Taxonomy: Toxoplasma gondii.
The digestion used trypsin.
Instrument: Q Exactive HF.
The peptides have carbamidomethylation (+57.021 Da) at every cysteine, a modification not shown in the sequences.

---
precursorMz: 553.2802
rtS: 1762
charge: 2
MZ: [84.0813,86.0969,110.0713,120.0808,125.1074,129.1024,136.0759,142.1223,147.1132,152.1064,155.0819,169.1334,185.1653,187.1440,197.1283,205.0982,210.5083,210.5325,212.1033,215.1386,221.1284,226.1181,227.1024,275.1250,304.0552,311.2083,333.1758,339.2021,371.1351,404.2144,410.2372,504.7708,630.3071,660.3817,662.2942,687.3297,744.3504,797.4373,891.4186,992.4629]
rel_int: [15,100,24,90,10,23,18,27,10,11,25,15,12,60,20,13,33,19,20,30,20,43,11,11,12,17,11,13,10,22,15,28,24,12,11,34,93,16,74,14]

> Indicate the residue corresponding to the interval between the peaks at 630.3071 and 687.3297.
The distance between the peaks is 57.0226, which fits the residue mass of glycine (G), 57.0215.

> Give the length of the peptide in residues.
11 residues in total.

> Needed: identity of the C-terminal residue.
K = lysine.

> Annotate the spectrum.
147.1132 y(1) +K; 333.1758 y(3) +GE; 404.2144 y(4) +A; 630.3071 y(6) +PE; 687.3297 y(7) +G; 744.3504 y(8) +G; 891.4186 y(9) +F; 992.4629 y(10) +T; 215.1386 b(2) +LT; 129.1024 y(1)-18; 197.1283 b(2)-18; 187.1440 a(2); 155.0819 GP internal; 205.0982 FG internal; 212.1033 GGP internal; 227.1024 PE internal; 84.0813 immonium K-17; 86.0969 immonium L/I; 120.0808 immonium F

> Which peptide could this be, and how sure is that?
* LTFGGPEAGEK - near certain, 99%

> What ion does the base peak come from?
m/z 86.0969: immonium L/I, the immonium ion of leucine or isoleucine.